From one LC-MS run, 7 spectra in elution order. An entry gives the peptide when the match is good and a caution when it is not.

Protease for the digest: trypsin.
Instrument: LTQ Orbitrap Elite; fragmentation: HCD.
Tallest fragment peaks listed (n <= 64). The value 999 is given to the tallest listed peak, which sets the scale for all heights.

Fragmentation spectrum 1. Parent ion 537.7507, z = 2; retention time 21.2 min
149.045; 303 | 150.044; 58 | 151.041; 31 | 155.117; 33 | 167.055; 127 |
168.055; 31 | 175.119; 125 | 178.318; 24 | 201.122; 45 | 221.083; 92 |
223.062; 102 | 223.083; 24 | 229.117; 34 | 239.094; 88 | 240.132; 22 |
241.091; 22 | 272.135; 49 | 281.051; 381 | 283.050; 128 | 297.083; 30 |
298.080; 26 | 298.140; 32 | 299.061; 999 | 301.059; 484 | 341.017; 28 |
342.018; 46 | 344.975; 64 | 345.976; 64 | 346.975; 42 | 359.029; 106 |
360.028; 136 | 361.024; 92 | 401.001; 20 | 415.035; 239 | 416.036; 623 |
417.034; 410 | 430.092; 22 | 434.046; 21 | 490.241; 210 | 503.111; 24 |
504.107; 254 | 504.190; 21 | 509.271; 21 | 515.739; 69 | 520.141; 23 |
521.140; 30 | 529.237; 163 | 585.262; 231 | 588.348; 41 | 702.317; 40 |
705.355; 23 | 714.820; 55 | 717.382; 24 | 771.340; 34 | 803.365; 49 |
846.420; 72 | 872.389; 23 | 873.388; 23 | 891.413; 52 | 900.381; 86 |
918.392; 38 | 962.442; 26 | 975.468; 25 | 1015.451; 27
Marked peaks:
y1 +R: 175.119
y3 +WE: 490.241
y5 +PD: 702.317
y6 +T: 803.365
y7 +D: 918.392
b2 +RD: 272.135
b5 +TPD: 585.262
b6 +W: 771.340
b7 +E: 900.381
a7: 872.389
parent-NH3 2+: 529.237
a7 isotope: 873.388
Peptide matches:
1. RDTPDWER, high
Stretches of unproven order: P4-D5

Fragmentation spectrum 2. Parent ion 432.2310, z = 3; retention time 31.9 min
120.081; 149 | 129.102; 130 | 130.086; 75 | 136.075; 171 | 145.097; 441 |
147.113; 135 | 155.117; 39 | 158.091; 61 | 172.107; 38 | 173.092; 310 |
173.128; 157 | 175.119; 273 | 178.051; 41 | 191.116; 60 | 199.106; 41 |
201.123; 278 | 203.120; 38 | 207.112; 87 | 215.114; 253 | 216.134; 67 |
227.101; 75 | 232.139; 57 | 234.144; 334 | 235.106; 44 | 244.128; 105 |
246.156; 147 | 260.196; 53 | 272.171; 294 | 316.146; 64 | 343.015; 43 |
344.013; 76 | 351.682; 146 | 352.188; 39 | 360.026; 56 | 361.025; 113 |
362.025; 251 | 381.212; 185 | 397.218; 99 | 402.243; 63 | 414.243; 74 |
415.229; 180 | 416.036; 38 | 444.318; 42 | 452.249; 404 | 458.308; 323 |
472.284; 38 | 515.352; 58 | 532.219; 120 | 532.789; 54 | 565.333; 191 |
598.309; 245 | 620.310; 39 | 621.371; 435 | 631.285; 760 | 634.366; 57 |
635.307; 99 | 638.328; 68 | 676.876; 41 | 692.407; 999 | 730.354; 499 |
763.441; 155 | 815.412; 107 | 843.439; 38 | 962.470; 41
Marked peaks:
y1 +K: 147.113
y2 +S: 234.144
y3 +F: 381.212
y4 +A: 452.249
y5 +I: 565.333
y9 2+: 532.789
y10 2+ +M: 598.309
b5: 631.285
b5 2+: 316.146
b6 +V: 730.354
b7 +I: 843.439
y1-H2O: 129.102
y1-NH3: 130.086
y2-H2O: 216.134
a2: 203.120
internal-MRED: 532.219
imm. F: 120.081
Peptide matches:
1. VMREDVIAFSK, very high
Stretches of unproven order: R3-D5

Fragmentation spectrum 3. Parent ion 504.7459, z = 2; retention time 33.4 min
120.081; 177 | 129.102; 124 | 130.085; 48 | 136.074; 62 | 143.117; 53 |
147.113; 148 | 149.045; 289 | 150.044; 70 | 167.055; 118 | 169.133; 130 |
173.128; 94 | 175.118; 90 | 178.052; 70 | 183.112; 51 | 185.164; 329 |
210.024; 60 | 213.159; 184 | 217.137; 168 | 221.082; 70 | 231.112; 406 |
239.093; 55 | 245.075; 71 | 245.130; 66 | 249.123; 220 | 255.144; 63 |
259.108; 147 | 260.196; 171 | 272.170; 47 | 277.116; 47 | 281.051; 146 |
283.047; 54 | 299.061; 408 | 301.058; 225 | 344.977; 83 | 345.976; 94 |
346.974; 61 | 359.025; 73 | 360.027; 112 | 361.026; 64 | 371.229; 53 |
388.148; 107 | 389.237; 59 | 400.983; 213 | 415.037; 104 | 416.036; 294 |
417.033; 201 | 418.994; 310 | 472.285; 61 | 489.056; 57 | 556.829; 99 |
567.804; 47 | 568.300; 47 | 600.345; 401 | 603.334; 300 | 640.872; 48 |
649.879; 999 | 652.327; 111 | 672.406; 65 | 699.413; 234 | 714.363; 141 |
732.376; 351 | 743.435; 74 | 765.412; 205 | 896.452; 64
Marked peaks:
y1 +K: 147.113
y2 +I: 260.196
y3 +E: 389.237
y5 +VD: 603.334
y6 +E: 732.376
b2 +EF: 277.116
y1-H2O: 129.102
y1-NH3: 130.085
y3-H2O: 371.229
y6-H2O: 714.363
b2-H2O: 259.108
b3-H2O: 388.148
a2: 249.123
imm. F: 120.081
Peptide matches:
1. EFEVDEIK, very high
Stretches of unproven order: E1-F2, V4-D5

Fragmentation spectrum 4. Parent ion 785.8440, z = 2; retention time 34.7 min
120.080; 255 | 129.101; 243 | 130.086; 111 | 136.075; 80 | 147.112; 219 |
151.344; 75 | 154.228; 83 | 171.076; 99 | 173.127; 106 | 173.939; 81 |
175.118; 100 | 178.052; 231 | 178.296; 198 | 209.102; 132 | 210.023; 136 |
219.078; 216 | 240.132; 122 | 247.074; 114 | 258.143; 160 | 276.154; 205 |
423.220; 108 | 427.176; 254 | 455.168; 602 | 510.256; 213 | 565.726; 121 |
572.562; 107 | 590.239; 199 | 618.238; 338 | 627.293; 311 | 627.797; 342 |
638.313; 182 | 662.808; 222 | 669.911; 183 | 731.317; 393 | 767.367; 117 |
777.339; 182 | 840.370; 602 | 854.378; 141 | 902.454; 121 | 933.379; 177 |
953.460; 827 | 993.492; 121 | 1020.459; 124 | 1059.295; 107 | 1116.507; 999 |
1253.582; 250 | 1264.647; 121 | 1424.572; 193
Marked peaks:
y1 +K: 147.112
y2 +E: 276.154
y3 +F: 423.220
y4 +S: 510.256
y5 +Q: 638.313
y7 +SD: 840.370
y8 +I: 953.460
y9 +Y: 1116.507
y10 +H: 1253.582
y10 2+: 627.293
y11 2+ +A: 662.808
b2 +DM: 247.074
b4 +AH: 455.168
b5 +Y: 618.238
b6 +I: 731.317
b8 +SD: 933.379
b12: 1424.572
y1-H2O: 129.101
y1-NH3: 130.086
y2-H2O: 258.143
b10-H2O 2+: 565.726
a2: 219.078
a4: 427.176
a5: 590.239
parent-NH3 2+: 777.339
internal-AH: 209.102
imm. F: 120.080
imm. Y: 136.075
y10 2+ isotope: 627.797
Peptide matches:
1. DMAHYISDQSFEK, very high
Stretches of unproven order: D1-M2, S7-D8

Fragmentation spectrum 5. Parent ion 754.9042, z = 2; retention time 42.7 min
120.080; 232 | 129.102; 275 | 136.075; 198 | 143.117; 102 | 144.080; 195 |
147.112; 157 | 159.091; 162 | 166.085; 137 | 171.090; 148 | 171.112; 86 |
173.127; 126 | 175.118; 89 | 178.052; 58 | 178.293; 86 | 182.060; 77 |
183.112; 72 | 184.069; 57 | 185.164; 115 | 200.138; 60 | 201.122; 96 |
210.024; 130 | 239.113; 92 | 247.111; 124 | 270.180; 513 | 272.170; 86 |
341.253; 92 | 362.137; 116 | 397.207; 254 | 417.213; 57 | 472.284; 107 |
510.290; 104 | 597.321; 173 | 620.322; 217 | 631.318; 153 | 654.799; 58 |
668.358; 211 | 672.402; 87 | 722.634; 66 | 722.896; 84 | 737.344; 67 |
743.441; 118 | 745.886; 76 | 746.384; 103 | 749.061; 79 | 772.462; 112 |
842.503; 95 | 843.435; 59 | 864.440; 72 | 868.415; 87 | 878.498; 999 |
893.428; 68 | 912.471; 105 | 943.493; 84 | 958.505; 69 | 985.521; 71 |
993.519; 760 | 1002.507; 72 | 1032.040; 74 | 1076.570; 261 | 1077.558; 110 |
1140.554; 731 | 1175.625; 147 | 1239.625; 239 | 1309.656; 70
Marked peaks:
y1 +K: 147.112
y3 +SY: 397.207
y4 +I: 510.290
y5 +S: 597.321
y6 +A: 668.358
y8 +PI: 878.498
y9 +D: 993.519
y10 +M(ox): 1140.554
y11 +V: 1239.625
b3 +VGI: 270.180
y11-CH4SO: 1175.625
a2: 129.102
parent-NH3 2+: 746.384
internal-GI-CO: 143.117
internal-GI: 171.112
internal-SI-CO: 173.127
internal-SI-H2O: 183.112
internal-SI: 201.122
internal-VM(ox): 247.111
internal-VM(ox)D: 362.137
internal-GIVM(ox): 417.213
imm. Y: 136.075
Peptide matches:
1. VGIVM(ox)DPIASISYK, very high
Stretches of unproven order: V1-I3, P7-I8, S12-Y13

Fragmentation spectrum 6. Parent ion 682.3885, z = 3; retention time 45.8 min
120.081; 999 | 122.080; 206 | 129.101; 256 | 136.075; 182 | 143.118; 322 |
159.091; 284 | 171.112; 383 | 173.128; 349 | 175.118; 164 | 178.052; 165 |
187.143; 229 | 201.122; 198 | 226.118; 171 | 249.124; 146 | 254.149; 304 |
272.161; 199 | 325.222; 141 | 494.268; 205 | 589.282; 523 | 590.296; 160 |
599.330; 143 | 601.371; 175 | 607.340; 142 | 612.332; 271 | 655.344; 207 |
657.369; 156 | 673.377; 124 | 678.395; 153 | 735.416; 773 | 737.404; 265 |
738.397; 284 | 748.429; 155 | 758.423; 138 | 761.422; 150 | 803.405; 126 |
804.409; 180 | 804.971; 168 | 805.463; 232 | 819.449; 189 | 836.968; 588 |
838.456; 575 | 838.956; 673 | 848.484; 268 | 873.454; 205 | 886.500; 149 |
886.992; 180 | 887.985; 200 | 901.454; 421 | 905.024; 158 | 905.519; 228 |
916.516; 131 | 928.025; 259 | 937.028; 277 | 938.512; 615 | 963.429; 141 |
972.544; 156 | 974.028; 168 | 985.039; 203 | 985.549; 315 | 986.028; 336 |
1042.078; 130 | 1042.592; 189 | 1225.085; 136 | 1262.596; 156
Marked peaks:
y1 +R: 175.118
y4 +GYV: 494.268
y6 +AL: 678.395
y7 +G: 735.416
y8 +L: 848.484
y18 3+: 607.340
b5: 601.371
b12 2+: 599.330
b17 2+: 804.971
b18 2+ +Y: 886.500
imm. Y: 136.075
Peptide matches:
1. KPYLVPIGGSNALGALGYVR, moderate
2. KPYLVPIGGSNAIGALGYVR, very low

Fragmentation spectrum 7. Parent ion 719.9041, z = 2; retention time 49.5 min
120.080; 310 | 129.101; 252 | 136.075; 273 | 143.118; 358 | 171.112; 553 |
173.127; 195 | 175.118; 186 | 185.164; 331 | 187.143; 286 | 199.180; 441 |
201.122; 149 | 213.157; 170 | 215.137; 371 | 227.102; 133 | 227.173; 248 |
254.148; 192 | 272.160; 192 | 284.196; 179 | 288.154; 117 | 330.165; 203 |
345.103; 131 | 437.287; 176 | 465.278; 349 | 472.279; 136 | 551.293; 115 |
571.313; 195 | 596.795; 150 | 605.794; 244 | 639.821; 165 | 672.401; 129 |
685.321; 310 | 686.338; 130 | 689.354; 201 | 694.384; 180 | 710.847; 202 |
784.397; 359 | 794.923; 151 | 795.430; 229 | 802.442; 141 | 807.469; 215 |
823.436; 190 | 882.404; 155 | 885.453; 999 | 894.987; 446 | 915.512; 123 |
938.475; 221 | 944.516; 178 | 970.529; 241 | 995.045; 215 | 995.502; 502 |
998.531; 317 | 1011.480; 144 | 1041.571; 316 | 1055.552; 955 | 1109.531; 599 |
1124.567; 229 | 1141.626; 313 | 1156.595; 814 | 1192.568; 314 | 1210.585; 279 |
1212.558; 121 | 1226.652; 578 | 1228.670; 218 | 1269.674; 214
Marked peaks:
y1 +R: 175.118
y6: 694.384
y7 +L: 807.469
y8 +Y: 970.529
y9 +A: 1041.571
y12 +GGA: 1226.652
b2 +VL: 213.157
a2: 185.164
imm. F: 120.080
imm. Y: 136.075
Peptide matches:
1. VLGGAAYLFTGLTR, high
Stretches of unproven order: V1-L2, G3-A5, F9-T13